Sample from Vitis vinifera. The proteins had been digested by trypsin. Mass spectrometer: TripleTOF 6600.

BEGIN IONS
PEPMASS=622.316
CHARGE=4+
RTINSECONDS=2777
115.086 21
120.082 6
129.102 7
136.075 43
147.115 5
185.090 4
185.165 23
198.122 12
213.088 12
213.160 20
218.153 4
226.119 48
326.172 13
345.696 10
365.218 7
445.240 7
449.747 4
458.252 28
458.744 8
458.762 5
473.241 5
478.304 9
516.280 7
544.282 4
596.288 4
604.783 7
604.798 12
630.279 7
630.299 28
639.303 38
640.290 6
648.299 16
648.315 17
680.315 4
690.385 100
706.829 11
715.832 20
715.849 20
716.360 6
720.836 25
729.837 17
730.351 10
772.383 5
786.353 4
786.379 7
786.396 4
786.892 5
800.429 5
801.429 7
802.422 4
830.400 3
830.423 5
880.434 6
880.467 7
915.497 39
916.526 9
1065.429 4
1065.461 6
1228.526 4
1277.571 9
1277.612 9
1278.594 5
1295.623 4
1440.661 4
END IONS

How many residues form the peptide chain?
22 residues in total.

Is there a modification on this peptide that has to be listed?
Nope.

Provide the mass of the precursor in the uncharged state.
The value is 2485.235 Da, the product of (m/z − 1.00728) and 4.

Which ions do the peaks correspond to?
147.12 y1 +K, 218.15 y2 +A, 365.22 y3 +F, 478.30 y4 +I, 690.39 y6 +PD, 345.70 y6++, 915.50 y8 +PQ, 458.25 y8++, 213.16 b2 +VL, 830.42 b7, 604.78 b11++, 1295.62 b12 +S, 648.30 b12++, 729.84 b13++ +Y, 786.38 b14++ +L, 129.10 y1-H2O, 800.43 y7-H2O, 801.43 y7-NH3, 449.75 y8-NH3++, 1277.57 b12-H2O, 639.30 b12-H2O++, 1440.66 b13-H2O, 720.84 b13-H2O++, 185.17 a2, 802.42 a7, 185.09 PD-CO internal, 198.12 PQ-CO internal, 213.09 PD internal, 226.12 PQ internal, 326.17 PDI internal, 473.24 PDIF internal, 544.28 PDIFA internal, 120.08 F immonium, 136.08 Y immonium, 730.35 b13++ iso1, 786.89 b14++ iso1, 1278.59 b12-H2O iso1

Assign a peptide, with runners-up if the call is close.
VLVDEHHFSGSSYLPQPDIFAK (confidence 99%)

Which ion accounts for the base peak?
The ion y6 gives the peak at m/z 690.385; it corresponds to the last 6 residues (PDIFAK), charge 1+.

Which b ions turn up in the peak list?
b2, b7, b11, b12, b13 and b14.